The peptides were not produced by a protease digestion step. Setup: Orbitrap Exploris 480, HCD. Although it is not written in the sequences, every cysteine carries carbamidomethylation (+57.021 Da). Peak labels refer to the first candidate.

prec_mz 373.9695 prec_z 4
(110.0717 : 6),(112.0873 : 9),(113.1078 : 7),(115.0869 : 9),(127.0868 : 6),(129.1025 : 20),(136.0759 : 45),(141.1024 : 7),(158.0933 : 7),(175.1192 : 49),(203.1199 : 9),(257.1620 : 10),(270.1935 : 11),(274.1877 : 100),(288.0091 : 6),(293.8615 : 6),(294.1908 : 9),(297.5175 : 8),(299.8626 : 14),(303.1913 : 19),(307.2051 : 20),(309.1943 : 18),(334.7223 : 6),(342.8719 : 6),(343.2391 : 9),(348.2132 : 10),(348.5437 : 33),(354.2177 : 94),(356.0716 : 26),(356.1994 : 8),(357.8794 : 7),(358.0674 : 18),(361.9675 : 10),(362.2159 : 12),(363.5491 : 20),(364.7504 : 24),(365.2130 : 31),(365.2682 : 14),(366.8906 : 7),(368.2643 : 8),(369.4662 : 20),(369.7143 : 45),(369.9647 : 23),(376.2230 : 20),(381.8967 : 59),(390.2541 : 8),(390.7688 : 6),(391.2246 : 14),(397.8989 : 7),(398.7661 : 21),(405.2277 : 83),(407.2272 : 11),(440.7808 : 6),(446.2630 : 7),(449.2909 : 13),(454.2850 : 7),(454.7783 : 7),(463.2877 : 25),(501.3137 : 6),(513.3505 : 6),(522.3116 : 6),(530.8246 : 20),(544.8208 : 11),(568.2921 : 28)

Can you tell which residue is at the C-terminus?
It is arginine (R).

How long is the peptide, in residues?
11 residues long.

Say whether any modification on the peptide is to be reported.
No, none.

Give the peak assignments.
112.09 [imm. R-NH3]; 127.09 [b2-NH3++]; 136.08 [imm. Y]; 158.09 [y1-NH3]; 175.12 [y1]; 203.12 [y3++]; 257.16 [y2-NH3]; 270.19 [b2]; 274.19 [y2]; 309.19 [b7+++]; 334.72 [b5++]; 363.55 [b8+++]; 369.47 [parent-H2O++++]; 369.71 [parent-NH3++++]; 369.96 [parent-NH3++++ 13C]; 390.25 [b6-NH3++]; 398.77 [b6++]; 405.23 [y3]; 407.23 [b9+++]; 454.29 [b7-H2O++]; 454.78 [b7-NH3++]; 463.29 [b7++]; 544.82 [b8++]; 568.29 [y4]

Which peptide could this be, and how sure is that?
1) RLNKRKEYMVR: 99%

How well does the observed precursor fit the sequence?
From the calculated m/z, 373.9687, an error of +2.2 ppm follows.